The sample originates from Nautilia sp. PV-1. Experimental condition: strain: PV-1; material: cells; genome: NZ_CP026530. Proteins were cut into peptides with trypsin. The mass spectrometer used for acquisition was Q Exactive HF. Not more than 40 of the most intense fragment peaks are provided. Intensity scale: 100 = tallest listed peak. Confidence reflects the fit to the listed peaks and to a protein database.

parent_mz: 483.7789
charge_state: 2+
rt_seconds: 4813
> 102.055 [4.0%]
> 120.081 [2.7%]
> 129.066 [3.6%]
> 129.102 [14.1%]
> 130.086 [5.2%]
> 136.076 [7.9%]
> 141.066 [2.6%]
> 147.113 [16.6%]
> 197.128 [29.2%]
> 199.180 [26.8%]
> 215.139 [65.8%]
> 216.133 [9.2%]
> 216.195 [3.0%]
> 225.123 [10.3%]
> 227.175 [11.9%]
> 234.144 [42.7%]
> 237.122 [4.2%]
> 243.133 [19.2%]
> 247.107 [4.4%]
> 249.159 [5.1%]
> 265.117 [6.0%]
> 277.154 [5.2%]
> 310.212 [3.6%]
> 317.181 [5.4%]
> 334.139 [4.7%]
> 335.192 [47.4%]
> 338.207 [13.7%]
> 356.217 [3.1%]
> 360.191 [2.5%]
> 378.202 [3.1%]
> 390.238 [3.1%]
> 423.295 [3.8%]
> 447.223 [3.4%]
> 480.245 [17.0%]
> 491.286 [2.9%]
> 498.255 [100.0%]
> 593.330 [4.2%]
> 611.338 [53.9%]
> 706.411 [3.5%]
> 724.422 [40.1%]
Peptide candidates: {"ELLIYTSK": 0.99}
Theoretical neutral mass: 965.5433 Da; Mass error: -0.1 ppm; Share of listed intensity explained: 91%; Backbone bonds with an ion: 6 of 7; Precursor neutral mass: 965.543 Da; Stretches of unproven order: E1-L2
Assignments: y4+ 498.255; a2+ 215.139; y5+ 611.338; y3+ 335.192; y2+ 234.144; y6+ 724.422; LL-CO internal 199.180; b2+ 243.133; y4-H2O+ 480.245; y1+ 147.113; y1-H2O+ 129.102; b3-H2O+ 338.207; LL internal 227.175; b2-H2O+ 225.123; y2-H2O+ 216.133; imm. Y 136.076; YT internal 265.117; y3-H2O+ 317.181; y1-NH3+ 130.086; IY internal 277.154; IY-CO internal 249.159; YT-H2O internal 247.107; YT-CO internal 237.122; y5-H2O+ 593.330; a1+ 102.055; y6-H2O+ 706.411; b3+ 356.217; IYT internal 378.202; LIY internal 390.238; LIYT internal 491.286; IYT-H2O internal 360.191